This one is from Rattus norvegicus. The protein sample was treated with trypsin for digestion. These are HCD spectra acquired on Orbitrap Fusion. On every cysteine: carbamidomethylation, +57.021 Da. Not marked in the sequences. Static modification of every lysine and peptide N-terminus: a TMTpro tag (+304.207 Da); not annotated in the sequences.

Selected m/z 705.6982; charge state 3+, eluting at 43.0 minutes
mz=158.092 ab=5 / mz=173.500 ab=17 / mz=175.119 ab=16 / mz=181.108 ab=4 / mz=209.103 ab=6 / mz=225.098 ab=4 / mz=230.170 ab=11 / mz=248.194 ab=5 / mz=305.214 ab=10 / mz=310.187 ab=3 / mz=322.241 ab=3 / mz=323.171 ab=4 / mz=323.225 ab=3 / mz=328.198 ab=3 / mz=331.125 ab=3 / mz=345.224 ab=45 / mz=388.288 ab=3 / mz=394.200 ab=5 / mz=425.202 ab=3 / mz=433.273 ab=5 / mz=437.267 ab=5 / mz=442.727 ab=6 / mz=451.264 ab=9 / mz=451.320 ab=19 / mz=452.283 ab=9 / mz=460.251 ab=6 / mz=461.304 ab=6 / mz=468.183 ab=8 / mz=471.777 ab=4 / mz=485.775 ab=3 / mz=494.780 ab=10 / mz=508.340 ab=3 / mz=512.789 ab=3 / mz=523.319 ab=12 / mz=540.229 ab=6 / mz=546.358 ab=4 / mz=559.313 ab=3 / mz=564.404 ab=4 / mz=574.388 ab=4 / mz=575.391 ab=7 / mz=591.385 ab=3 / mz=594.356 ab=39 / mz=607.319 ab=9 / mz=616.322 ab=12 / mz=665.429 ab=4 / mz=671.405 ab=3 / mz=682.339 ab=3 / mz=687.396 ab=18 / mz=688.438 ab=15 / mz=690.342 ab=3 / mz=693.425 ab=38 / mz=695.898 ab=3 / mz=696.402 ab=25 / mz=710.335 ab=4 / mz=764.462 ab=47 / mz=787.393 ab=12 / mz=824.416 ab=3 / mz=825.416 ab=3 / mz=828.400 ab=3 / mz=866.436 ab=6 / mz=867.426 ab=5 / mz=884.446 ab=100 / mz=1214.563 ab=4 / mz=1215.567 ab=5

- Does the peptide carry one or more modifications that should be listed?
  No, none.

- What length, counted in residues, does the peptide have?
  17 residues in total.

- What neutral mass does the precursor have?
  2114.073 Da, the result of (m/z minus 1.00728) times 3.

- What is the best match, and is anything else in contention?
  FAAVAHSQDPPTEDGLR
Assignment confidence: almost certain, 99%
Also possible: none

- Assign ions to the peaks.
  [(175.119, "y1"), (345.224, "y3"), (460.251, "y4"), (690.342, "y6"), (787.393, "y7"), (394.200, "y7++"), (884.446, "y8"), (442.727, "y8++"), (1214.563, "y11"), (452.283, "b1"), (523.319, "b2"), (594.356, "b3"), (693.425, "b4"), (764.462, "b5"), (451.264, "b6++"), (494.780, "b7++"), (616.322, "b9++"), (158.092, "y1-NH3"), (328.198, "y3-NH3"), (866.436, "y8-H2O"), (867.426, "y8-NH3"), (485.775, "b7-H2O++"), (607.319, "b9-H2O++"), (665.429, "a4"), (181.108, "internal AH-CO"), (209.103, "internal AH"), (225.098, "internal HS"), (331.125, "internal SQD"), (425.202, "internal PPTE"), (468.183, "internal HSQD"), (540.229, "internal PPTED"), (305.214, "intact tag"), (1215.567, "y11 13C")]